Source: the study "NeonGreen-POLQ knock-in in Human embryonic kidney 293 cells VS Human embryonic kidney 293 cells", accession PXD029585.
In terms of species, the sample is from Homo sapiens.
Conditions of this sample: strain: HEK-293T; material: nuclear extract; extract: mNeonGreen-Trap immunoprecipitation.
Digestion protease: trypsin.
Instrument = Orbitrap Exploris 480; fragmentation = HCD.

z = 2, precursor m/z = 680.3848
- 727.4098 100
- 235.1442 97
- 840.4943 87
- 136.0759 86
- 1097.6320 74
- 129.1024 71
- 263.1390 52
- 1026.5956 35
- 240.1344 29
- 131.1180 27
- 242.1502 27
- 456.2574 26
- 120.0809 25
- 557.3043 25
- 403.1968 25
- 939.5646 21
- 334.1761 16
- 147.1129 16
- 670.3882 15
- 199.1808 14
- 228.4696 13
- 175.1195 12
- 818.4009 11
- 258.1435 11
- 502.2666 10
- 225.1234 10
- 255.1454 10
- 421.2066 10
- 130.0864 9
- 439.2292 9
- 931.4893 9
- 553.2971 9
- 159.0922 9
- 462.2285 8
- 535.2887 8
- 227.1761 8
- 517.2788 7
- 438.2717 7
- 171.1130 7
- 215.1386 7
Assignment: YVASVLGLTPSPR - 0.99
Formula: C62H102N16O18
Precursor error: -0.6 ppm
Cleavages seen: 9 of 12
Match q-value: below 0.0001
Observed mass: 1358.755 Da
Residues whose order the peaks leave open: Y1-V2, P10-P12
Fragment matches: y7 (727.4098); a2 (235.1442); y8 (840.4943); Imm-Y (136.0759); y11 (1097.6320); b2 (263.1390); y10 (1026.5956); int VAS-H2O (240.1344); y4 (456.2574); y5 (557.3043); b4-H2O (403.1968); y9 (939.5646); b3 (334.1761); y6 (670.3882); y1 (175.1195); int VAS (258.1435); b5-H2O (502.2666); y2-NH3 (255.1454); b4 (421.2066); y4-NH3 (439.2292); int VA (171.1130); int LT (215.1386)